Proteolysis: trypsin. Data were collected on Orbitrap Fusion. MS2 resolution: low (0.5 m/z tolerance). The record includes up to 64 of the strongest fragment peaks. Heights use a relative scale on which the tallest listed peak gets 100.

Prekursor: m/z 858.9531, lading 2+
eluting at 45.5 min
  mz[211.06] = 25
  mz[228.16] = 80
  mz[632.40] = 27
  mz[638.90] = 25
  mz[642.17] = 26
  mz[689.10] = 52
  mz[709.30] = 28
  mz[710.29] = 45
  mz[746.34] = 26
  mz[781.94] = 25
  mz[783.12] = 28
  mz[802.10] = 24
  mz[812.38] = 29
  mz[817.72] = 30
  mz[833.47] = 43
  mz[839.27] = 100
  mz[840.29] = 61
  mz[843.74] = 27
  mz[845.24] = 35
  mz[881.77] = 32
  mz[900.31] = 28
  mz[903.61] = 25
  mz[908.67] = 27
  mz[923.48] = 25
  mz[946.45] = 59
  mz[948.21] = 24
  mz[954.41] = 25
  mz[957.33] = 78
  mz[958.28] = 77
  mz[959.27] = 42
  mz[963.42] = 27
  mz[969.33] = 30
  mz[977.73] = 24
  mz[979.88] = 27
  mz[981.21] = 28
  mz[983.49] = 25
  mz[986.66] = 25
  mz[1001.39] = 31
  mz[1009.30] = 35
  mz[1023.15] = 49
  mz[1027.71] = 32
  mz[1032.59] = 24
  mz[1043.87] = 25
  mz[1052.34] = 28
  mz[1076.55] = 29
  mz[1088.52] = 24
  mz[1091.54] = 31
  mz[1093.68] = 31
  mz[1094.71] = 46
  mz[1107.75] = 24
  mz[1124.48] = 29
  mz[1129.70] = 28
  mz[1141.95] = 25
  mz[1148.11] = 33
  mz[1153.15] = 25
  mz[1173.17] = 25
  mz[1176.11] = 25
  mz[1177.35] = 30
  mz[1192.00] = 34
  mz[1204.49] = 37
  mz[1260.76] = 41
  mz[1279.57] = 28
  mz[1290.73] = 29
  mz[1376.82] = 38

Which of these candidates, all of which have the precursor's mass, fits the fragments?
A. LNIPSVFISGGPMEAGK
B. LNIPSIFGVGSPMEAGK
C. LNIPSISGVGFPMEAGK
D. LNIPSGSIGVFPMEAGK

A, that is, LNIPSVFISGGPMEAGK. The matched b and y ions number 10 for A, 6 for B, 8 for C and 8 for D.

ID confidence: 99%
Peak identities:
ion	m/z
y6	632.40
y8	746.34
y9	833.47
y10	946.45
y11	1093.68
y13	1279.57
y14	1376.82
b2	228.16
y11-NH3	1076.55
b2-NH3	211.06
y14 2+ or y7	689.10